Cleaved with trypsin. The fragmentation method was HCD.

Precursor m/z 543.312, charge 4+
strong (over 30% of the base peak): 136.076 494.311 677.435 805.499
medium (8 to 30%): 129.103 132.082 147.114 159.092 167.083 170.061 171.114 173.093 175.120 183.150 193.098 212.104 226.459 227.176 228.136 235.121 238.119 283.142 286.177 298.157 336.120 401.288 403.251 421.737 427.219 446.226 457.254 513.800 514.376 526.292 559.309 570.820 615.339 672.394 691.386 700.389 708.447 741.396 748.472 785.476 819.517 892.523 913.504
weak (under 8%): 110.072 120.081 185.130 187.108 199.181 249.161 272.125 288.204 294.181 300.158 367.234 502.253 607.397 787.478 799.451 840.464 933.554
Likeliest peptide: NLHHILGGALNPNAAYLIIR - about even; NLHHILGGAINPNAAYLIIR - about even
Precursor neutral mass: 2169.219 Da
Peak annotations (first sequence): H immonium (110.07), Y immonium (136.08), y1 (175.12), b2 (228.14), int. PNA (283.14), y2 (288.20), y3 (401.29), b8 2+ (421.74), b9 2+ (457.25), b4 (502.25), b10 2+ (513.80), y4 (514.38), b11 2+ (570.82), b5 (615.34), y5 (677.44), y6 (748.47), y7 (819.52), b9 (913.50), y8 (933.55)
Another precursor seems to contribute: WKPLTDVVDGYSPTLPHLK, charge 4, m/z 542.29; its peaks: y1 (147.11), y4 (494.31), y5 (607.40), y6 (708.45), b6 (741.40), y7 (805.50), b7 (840.46), y8 (892.52)